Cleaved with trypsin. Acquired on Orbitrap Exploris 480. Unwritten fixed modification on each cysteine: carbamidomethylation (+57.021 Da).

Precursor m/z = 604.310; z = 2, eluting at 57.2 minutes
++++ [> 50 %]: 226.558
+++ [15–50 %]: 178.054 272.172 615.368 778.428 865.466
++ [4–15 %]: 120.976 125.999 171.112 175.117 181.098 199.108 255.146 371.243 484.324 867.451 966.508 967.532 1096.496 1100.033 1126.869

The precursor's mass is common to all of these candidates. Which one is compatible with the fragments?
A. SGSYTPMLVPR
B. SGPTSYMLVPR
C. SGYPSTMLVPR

B fits best. b and y ions matched in the spectrum: 5 for A, 8 for B and 5 for C.

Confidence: 99%
Annotated peaks: 175.117 [y1]; 272.172 [y2]; 371.243 [y3]; 484.324 [y4]; 615.368 [y5]; 778.428 [y6]; 865.466 [y7]; 966.508 [y8]; 255.146 [y2-17]; 171.112 [internal PT-28]; 181.098 [internal PT-18]; 199.108 [internal PT]